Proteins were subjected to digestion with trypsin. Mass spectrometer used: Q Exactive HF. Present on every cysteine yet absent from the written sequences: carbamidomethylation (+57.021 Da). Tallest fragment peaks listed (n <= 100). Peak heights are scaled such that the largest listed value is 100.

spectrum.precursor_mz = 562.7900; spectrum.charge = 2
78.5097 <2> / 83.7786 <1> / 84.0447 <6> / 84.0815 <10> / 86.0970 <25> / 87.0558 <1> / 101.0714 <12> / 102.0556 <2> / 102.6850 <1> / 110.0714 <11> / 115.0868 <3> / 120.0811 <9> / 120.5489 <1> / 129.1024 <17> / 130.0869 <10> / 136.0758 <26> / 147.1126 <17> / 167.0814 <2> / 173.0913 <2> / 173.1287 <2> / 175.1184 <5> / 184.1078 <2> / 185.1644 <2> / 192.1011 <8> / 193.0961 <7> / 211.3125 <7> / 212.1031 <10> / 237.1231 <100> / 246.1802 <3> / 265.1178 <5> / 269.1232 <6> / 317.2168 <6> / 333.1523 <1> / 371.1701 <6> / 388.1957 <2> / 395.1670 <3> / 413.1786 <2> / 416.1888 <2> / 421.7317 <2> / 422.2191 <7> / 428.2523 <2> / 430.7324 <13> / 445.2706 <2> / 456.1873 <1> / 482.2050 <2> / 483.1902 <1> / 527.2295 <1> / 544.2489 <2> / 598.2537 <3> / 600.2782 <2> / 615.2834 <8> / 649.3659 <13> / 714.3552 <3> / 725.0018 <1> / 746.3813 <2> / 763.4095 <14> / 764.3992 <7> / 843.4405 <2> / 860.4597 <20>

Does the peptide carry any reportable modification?
No, none.

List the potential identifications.
* TYPNGFQAVK - very strong, 99%

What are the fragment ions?
84.0447 = Imm-Q-NH3, 84.0815 = Imm-K-NH3, 87.0558 = Imm-N, 101.0714 = Imm-Q, 120.0811 = Imm-F, 129.1024 = y1-H2O, 130.0869 = y1-NH3, 136.0758 = Imm-Y, 147.1126 = y1, 184.1078 = int. PN-CO, 212.1031 = int. PN, 237.1231 = a2, 246.1802 = y2, 265.1178 = b2, 269.1232 = int. PNG, 317.2168 = y3, 333.1523 = int. GFQ, 416.1888 = int. PNGF, 422.2191 = y8-NH3 2+, 428.2523 = y4-NH3, 430.7324 = y8 2+, 445.2706 = y4, 544.2489 = int. PNGFQ, 615.2834 = int. PNGFQA, 649.3659 = y6, 746.3813 = y7-NH3, 763.4095 = y7, 843.4405 = y8-NH3, 860.4597 = y8

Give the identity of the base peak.
The peak at m/z 237.1231 is a2: the first 2 residues (TY), charge 1+, minus CO.

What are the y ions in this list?
y1, y2, y3, y4, y6, y7 and y8.

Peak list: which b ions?
b2.

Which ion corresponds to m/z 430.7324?
That's y8 2+ at m/z 430.7324, in other words the last 8 residues (PNGFQAVK), charge 2+.